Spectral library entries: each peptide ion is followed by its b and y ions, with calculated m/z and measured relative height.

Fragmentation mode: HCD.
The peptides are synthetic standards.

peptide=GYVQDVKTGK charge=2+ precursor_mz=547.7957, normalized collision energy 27
147.113 6 y(1)
204.134 8 y(2)
221.092 67 b(2)
305.182 19 y(3)
320.160 29 b(3)
388.219 17 y(7)(2+)
433.277 15 y(4)
437.753 100 y(8)(2+)
448.219 4 b(4)
519.285 13 y(9)(2+)
532.345 23 y(5)
563.246 7 b(5)
647.372 58 y(6)
662.314 7 b(6)
775.431 94 y(7)
874.499 49 y(8)
891.457 6 b(8)
948.479 4 b(9)

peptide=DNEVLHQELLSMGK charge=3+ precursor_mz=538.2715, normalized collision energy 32
147.113 15 y(1)
204.134 51 y(2)
230.077 47 b(2)
268.149 2 y(5)(2+)
335.175 26 y(3)
359.120 21 b(3)
422.207 64 y(4)
453.242 2 y(8)(2+)
458.188 2 b(4)
521.771 100 y(9)(2+)
535.291 44 y(5)
578.313 68 y(10)(2+)
627.847 26 y(11)(2+)
648.375 21 y(6)
692.369 29 y(12)(2+)
749.390 1 y(13)(2+)
777.417 22 y(7)
905.476 44 y(8)
965.432 4 b(8)
1042.535 12 y(9)
1078.516 3 b(9)
1155.619 4 y(10)

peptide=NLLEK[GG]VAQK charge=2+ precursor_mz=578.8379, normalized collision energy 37
147.113 63 y(1)
228.134 92 b(2)
275.171 27 y(2)
341.218 40 b(3)
346.208 73 y(3)
445.277 57 y(4)
465.274 8 y(7)(2+)
470.261 6 b(4)
687.415 56 y(5)
816.457 80 y(6)
929.541 100 y(7)
1042.625 6 y(8)

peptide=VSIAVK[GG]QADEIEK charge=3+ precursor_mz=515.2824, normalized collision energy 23
147.113 4 y(1)
187.108 29 b(2)
276.155 3 y(2)
300.192 3 b(3)
356.721 2 b(6)(2+)
371.229 9 b(4)
389.239 2 y(3)
416.706 2 y(7)(2+)
420.751 3 b(7)(2+)
470.297 4 b(5)
518.282 5 y(4)
537.775 26 y(8)(2+)
587.309 27 y(9)(2+)
622.828 66 y(10)(2+)
633.309 13 y(5)
679.370 100 y(11)(2+)
704.346 19 y(6)
712.435 2 b(6)
722.886 89 y(12)(2+)
832.405 16 y(7)
1074.543 5 y(8)

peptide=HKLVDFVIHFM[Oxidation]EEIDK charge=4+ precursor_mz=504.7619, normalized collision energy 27
147.113 29 y(1)
239.660 21 b(4)(2+)
262.140 15 y(2)
266.161 6 b(2)
297.174 59 b(5)(2+)
363.878 9 b(9)(3+)
370.708 29 b(6)(2+)
375.224 12 y(3)
379.245 12 b(3)
412.901 9 b(10)(3+)
420.242 12 b(7)(2+)
461.913 3 b(11)(3+)
464.210 26 y(7)(2+)
475.236 12 y(11)(3+)
476.784 3 b(8)(2+)
478.314 15 b(4)
504.266 35 y(4)
532.740 38 y(8)(2+)
545.314 29 b(9)(2+)
547.941 18 b(13)(3+)
589.282 74 y(9)(2+)
593.341 12 b(5)
623.978 3 b(15)(3+)
626.994 6 y(15)(3+)
638.816 76 y(10)(2+)
712.350 100 y(11)(2+)
740.409 9 b(6)
756.887 24 b(12)(2+)
769.863 56 y(12)(2+)
780.344 12 y(6)
821.408 53 b(13)(2+)
877.950 3 b(14)(2+)
927.413 21 y(7)
952.561 3 b(8)
1064.472 6 y(8)